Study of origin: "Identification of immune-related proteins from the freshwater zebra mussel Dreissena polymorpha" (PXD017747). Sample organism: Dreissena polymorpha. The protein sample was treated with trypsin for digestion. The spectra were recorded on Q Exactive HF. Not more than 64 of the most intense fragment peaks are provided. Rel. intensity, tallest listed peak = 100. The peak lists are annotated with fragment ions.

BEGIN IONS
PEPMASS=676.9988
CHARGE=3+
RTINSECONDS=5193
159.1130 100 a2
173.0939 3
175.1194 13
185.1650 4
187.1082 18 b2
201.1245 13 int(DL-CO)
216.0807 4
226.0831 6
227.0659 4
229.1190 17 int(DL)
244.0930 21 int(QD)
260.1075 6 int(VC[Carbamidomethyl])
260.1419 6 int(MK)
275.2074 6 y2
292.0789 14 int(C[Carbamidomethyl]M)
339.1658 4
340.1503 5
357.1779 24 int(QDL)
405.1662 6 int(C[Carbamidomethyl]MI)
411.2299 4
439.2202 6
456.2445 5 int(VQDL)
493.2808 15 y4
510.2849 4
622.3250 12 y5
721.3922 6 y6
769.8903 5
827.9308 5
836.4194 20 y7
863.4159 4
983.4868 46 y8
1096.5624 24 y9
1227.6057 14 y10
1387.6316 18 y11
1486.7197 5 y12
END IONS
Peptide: SVQDLVC[Carbamidomethyl]MIFDVESMKK
Confidence in the match: almost certain, 99%
PTMs: carbamidomethylation on C7; Calculated mass: 2027.9730 Da; Error: +0.8 ppm; Explained intensity: 85%; Backbone bonds with an ion: 11 of 16; Source protein: Poly [ADP-ribose] polymerase (DPMN_086853, A0A9D4KS60); Precursor neutral mass: 2027.975 Da; Order not fixed by the main ion series: S1-V2, Q3-L5, S14-M15